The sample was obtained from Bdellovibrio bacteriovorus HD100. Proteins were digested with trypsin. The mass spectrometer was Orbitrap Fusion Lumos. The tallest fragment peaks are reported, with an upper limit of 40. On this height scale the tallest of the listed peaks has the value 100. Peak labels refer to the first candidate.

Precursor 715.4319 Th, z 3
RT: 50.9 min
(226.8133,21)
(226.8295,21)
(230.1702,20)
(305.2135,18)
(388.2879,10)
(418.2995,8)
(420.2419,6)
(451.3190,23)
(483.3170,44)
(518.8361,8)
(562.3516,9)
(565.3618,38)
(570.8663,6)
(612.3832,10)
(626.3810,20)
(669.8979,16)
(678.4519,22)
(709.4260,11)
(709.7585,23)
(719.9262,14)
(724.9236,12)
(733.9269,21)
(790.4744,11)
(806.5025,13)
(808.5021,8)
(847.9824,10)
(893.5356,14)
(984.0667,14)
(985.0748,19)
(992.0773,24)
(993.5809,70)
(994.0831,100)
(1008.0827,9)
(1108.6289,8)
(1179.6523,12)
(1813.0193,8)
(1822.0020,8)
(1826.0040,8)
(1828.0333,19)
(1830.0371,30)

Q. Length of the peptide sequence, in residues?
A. 11 amino acid residues.

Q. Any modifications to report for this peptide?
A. Yes. What should be reported: a TMTpro tag on the N-terminus, a TMTpro tag on K2 and a TMTpro tag on K11.

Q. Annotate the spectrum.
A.
451.3190,y1
565.3618,y2
678.4519,y3
806.5025,y4
893.5356,y5
1108.6289,y7
418.2995,b1
483.3170,b3(2+)
518.8361,b4(2+)
562.3516,b5(2+)
626.3810,b6(2+)
669.8979,b7(2+)
733.9269,b8(2+)
790.4744,b9(2+)
724.9236,b8-H2O(2+)
709.4260,prec-H2O(3+)
709.7585,prec-NH3(3+)
305.2135,intact tag

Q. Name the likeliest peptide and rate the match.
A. {"(+304.21)-LK(+304.21)DASQSQLNK(+304.21)": 0.99}

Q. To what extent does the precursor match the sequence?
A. m/z calculated: 715.4334. Resulting error: -2.0 ppm.

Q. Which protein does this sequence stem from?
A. Uncharacterized protein (Bd0434, Q6MQN0), residues 99 to 109.

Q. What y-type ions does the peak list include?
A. y1, y2, y3, y4, y5 and y7.